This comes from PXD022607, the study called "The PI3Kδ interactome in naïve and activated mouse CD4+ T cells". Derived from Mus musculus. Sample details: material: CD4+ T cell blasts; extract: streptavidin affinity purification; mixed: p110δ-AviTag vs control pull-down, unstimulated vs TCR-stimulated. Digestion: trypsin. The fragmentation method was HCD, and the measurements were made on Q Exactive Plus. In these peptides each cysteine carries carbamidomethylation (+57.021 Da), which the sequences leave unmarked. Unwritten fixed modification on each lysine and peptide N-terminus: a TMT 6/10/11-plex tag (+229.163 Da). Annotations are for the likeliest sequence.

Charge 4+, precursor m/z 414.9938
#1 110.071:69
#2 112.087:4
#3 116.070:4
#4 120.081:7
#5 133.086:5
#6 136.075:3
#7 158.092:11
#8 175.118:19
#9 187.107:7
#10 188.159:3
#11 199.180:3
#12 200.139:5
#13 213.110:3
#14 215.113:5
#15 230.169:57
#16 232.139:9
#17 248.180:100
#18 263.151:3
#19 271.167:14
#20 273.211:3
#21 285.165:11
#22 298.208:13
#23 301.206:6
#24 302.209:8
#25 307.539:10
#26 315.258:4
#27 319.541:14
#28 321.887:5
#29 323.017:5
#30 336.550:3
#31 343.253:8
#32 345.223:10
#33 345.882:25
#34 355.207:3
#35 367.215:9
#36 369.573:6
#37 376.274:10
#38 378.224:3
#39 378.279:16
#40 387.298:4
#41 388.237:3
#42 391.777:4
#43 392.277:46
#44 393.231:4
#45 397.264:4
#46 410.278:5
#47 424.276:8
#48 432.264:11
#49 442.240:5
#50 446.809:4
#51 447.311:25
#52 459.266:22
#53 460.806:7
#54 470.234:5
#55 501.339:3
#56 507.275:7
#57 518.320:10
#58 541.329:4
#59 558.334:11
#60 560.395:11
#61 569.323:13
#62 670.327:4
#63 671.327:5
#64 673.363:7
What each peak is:
175.118 → y1 +R
232.139 → y2 +G
345.223 → y3 +L
459.266 → y4 +N
558.334 → y5 +V
673.363 → y6 +D
343.253 → b1 +L
424.276 → b3++ +M[Oxidation]K
367.215 → b5+++ +HD
158.092 → y1-NH3
215.113 → y2-NH3
442.240 → y4-NH3
315.258 → a1
110.071 → imm. H
112.087 → imm. R-NH3
230.169 → cleaved tag
Call: LM[Oxidation]KHDVNLGR
Assignment confidence: 99%
Molecular formula: C66[13C]8H127N19[15N]2O19S | Precursor mass error: -5.2 ppm | Share of listed intensity explained: 35% | Cleavages seen: 8 of 9 | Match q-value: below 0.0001 | Organism: Mus musculus | Precursor neutral mass: 1655.946 Da